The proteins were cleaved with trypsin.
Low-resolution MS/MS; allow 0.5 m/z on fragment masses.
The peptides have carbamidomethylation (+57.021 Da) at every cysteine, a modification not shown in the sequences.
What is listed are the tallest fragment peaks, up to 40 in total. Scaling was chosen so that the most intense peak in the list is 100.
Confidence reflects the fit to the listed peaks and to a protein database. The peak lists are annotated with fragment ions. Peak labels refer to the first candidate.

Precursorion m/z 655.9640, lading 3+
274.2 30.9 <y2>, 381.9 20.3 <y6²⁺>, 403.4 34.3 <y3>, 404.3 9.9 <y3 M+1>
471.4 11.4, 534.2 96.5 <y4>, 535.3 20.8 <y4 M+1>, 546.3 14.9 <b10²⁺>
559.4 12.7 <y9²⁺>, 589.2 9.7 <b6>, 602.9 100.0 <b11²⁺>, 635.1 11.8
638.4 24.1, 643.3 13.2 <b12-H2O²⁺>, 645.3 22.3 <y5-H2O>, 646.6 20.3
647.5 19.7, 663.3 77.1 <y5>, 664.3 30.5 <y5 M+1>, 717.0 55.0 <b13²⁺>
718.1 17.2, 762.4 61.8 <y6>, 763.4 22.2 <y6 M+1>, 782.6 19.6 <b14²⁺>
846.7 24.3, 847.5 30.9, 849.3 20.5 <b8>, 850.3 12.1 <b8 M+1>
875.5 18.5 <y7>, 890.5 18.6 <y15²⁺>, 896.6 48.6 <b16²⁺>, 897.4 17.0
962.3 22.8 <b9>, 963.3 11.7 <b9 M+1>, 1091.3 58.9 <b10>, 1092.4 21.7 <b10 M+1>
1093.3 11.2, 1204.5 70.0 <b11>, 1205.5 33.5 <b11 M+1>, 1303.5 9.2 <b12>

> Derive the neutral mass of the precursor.
1964.870 Da, the result of (m/z minus 1.00728) times 3.

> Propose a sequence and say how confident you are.
ADASDEEMLELVEMEVR, 99%

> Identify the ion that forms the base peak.
At m/z 602.9: b11²⁺, corresponding to the first 11 residues (ADASDEEMLEL), charge 2+.